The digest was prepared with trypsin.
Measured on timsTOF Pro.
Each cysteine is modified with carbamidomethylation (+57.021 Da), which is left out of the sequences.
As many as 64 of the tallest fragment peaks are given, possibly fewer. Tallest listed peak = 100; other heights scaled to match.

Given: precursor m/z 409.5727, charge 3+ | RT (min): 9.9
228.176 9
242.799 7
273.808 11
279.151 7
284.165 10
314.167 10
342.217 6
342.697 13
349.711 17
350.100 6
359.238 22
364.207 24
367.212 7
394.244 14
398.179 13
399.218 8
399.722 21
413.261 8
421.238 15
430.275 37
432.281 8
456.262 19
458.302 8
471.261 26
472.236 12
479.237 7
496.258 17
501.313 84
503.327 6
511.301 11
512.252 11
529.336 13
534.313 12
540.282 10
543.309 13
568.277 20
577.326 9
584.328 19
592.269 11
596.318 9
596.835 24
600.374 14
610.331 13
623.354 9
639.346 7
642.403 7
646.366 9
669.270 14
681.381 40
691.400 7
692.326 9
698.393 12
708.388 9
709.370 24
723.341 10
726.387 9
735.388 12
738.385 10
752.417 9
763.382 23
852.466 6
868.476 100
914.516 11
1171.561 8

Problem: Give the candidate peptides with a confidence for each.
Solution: RRAENVAAALR (99%)

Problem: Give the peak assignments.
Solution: y3 +ALR (359.238), y4 +A (430.275), y5 +A (501.313), y6 +V (600.374), y9 +AEN (914.516), b5++ (314.167), b6 +V (726.387), b7++ +A (399.218), b8 +A (868.476), y3-NH3 (342.217), b3-NH3 (367.212), b4-NH3 (496.258), b6-H2O (708.388), b6-NH3 (709.370)